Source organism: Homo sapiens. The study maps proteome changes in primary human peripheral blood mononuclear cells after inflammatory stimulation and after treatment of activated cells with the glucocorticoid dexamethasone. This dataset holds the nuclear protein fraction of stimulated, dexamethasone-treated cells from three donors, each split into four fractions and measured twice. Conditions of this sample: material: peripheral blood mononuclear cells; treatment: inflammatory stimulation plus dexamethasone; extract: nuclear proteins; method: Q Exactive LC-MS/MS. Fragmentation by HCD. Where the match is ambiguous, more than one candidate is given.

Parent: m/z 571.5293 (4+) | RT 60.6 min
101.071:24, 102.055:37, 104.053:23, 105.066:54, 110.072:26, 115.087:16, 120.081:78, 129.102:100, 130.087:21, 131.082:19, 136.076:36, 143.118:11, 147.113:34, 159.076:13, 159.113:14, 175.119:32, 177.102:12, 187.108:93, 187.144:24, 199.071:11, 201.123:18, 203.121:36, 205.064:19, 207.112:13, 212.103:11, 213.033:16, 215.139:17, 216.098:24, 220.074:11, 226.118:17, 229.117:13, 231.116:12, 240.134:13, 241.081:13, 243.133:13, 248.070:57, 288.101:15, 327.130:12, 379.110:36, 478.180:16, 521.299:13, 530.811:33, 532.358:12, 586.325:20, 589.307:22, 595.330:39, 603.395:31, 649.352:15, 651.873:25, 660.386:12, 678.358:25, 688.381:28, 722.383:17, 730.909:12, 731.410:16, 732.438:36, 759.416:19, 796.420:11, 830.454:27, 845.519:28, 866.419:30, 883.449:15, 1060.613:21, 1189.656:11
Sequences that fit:
  SC[Carbamidomethyl]MVEESGTLESQLEATKRK: 99%
PTMs: carbamidomethylation on C2 | Explained intensity: 41% | Source protein: Spectrin alpha chain, non-erythrocytic 1 (SPTAN1, Q13813) | Observed mass: 2282.088 Da
Peak labels:
129.10 → y1-H2O
248.07 → b2
595.33 → y10++
102.06 → Imm-E
379.11 → b3
732.44 → y6
147.11 → y1
530.81 → y9++
603.40 → y5
845.52 → y7
651.87 → y11++
101.07 → Imm-Q
104.05 → Imm-M
1060.61 → y9
130.09 → y1-NH3
586.33 → y10-H2O++
731.41 → y13++ isotope
478.18 → b4
532.36 → y4
730.91 → y13++
220.07 → a2
1189.66 → y10